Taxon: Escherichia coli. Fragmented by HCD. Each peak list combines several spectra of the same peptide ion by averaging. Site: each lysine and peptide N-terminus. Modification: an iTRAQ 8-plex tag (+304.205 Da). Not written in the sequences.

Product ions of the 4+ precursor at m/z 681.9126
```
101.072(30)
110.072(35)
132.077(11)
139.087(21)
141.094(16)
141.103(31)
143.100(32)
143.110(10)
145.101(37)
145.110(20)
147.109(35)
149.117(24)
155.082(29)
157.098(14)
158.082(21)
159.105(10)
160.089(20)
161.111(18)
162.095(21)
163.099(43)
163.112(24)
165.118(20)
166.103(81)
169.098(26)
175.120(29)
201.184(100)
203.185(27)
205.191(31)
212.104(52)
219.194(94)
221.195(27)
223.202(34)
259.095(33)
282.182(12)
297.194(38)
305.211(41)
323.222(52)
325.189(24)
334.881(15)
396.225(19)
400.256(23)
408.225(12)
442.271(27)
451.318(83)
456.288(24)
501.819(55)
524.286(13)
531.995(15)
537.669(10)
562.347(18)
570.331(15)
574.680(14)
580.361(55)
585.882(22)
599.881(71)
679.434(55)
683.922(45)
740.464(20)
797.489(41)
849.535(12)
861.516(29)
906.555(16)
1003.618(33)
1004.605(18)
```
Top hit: HQKPVPALNQPGGIVEK
P(correct): 99%
Elemental formula: C102[13C]21H206N33[15N]3O32
Explained intensity: 46%
Bond coverage: 13 of 16
Protein: Large ribosomal subunit protein uL24 (rplX, P60624)
Labelled peaks:
m/z 101.072: Imm-Q
m/z 110.072: Imm-H
m/z 212.104: internal PGG
m/z 282.182: internal PAL
m/z 305.211: cleaved tag
m/z 325.189: internal PGGI
m/z 334.881: b(3)^3
m/z 396.225: internal PALN
m/z 400.256: b(5)^3
m/z 442.271: b(1)
m/z 451.318: y(1)
m/z 456.288: b(7)^3
m/z 501.819: b(3)^2
m/z 524.286: internal PALNQ
m/z 531.995: b(9)^3
m/z 562.347: y(2)-H2O
m/z 570.331: b(2)
m/z 574.680: b(10)^3
m/z 580.361: y(2)
m/z 599.881: b(5)^2
m/z 679.434: y(3)
m/z 683.922: b(7)^2
m/z 740.464: b(8)^2
m/z 797.489: b(9)^2
m/z 849.535: y(5)
m/z 861.516: b(10)^2
m/z 906.555: y(6)
m/z 1003.618: y(7)
m/z 1004.605: y(7) isotope